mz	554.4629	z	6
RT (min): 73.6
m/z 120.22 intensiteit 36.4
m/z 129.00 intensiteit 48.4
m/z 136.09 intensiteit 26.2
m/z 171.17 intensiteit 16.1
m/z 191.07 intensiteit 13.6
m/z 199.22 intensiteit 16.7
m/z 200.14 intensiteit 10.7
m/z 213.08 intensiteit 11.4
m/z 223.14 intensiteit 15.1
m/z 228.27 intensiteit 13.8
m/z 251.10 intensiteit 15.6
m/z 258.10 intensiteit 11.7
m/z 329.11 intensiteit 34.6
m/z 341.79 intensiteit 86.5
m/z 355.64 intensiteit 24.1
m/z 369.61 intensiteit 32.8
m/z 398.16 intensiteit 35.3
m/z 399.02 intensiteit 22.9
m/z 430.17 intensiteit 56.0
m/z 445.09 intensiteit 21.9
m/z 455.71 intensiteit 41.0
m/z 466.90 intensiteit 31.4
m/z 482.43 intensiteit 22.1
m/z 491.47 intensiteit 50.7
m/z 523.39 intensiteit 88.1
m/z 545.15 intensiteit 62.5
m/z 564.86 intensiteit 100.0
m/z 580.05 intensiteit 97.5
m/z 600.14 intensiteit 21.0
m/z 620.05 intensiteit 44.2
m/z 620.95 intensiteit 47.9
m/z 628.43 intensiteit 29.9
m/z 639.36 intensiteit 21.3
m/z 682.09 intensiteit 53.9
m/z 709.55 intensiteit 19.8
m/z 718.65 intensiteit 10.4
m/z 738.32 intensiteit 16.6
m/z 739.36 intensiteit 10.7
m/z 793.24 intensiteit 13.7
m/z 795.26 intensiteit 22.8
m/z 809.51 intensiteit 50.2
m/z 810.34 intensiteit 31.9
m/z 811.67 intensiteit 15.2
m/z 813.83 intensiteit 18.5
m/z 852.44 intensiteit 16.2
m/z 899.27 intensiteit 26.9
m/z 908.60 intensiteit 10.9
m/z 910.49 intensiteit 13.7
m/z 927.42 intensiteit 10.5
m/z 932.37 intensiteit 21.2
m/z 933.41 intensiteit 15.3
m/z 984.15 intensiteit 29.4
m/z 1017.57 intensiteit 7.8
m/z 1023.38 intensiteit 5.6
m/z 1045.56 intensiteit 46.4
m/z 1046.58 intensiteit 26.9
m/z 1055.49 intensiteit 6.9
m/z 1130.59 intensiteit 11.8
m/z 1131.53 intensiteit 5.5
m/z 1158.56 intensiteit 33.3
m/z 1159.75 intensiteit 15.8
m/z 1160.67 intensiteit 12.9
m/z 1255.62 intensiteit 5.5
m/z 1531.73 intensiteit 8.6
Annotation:
mz,ion
329.11,y_3 +PGR
430.17,y_4 +T
545.15,y_5 +D
682.09,y_6 +H
341.79,y_6²⁺
795.26,y_7 +L
398.16,y_7²⁺
910.49,y_8 +D
455.71,y_8²⁺
491.47,y_9²⁺ +A
564.86,y_10²⁺ +F
932.37,b_7
466.90,b_7²⁺
1045.56,b_8 +L
523.39,b_8²⁺
1158.56,b_9 +L
580.05,b_9²⁺
1255.62,b_10 +P
628.43,b_10²⁺
1531.73,b_12 +IY
899.27,b_14²⁺ +HQ
984.15,b_16²⁺ +VA
639.36,b_5-NH3
1017.57,a_8
1130.59,a_9 or y_20-NH3²⁺
136.09,imm. Y
933.41,b_7 iso1
1046.58,b_8 iso1
1159.75,b_9 iso1
Putative peptide: LKEREEFLLPIYHQVAVQFADLHDTPGR
How sure: uncertain, 50%
Alternatives: LKEREEFLIPIYHQVAVQFADLHDTPGR (uncertain, 50%)
I/L variants: identical fragment masses.
Measured neutral mass: 3320.734 Da

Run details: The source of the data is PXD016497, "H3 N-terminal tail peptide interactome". The material is from Xenopus laevis. Sample conditions: material: egg extract; extract: biotinylated H3.3 N-terminal tail peptide pull-down, streptavidin beads. The sample was digested using trypsin. MS instrument: Orbitrap Fusion | fragmentation: HCD. Fragment m/z values are accurate only to about 0.5.